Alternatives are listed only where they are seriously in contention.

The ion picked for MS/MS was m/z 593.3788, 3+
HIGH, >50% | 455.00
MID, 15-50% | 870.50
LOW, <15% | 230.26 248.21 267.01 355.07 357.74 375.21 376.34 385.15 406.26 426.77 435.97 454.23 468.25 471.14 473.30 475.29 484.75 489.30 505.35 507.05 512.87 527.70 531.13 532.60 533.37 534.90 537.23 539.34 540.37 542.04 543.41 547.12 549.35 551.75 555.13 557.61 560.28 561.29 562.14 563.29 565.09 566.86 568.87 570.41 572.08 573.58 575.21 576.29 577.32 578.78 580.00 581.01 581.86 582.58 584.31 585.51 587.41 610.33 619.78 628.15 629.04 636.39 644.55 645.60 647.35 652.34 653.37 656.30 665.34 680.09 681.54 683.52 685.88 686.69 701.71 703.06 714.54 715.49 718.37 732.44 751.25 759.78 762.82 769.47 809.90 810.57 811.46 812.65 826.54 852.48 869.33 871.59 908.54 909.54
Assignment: (+229.16)-LEAIITPPPAK(+42.01)K(+229.16)
Confidence: 99%
Competing matches: nothing close
Theoretical neutral mass: 1777.1119 Da | Precursor mass error: +1.5 ppm | Cleavages seen: 6 of 11 | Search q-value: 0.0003 | Neutral mass: 1777.115 Da | Residues whose order the peaks leave open: L1-I4, P9-K11
Annotation: 455.00 = y6^2, 870.50 = b6, 475.29 = b7-H2O^2, 505.35 = y7^2, 871.59 = b6 iso1, 811.46 = y5, 376.34 = y1, 454.23 = b2-H2O, 769.47 = b5, 908.54 = y6, 426.77 = b6-H2O^2, 714.54 = y4, 656.30 = b4, 812.65 = y5 iso1, 715.49 = y4 iso1, 909.54 = y6 iso1

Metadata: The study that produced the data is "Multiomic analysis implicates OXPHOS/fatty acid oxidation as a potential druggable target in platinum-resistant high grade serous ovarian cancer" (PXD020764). The sample was prepared from Homo sapiens. Experimental condition: material: cells; health: high grade serous ovarian cancer; extract: acetyl-lysine peptide enrichment (acetylome); multiplexed conditions: cell line pairs (platinum-sensitive and resistant), carboplatin 8 h, 24 h or vehicle, plus bridge channel. Protein digestion was performed with trypsin. Peptides were fragmented with CID and the spectra were recorded on Orbitrap Fusion. Fragment tolerance: 0.5 m/z.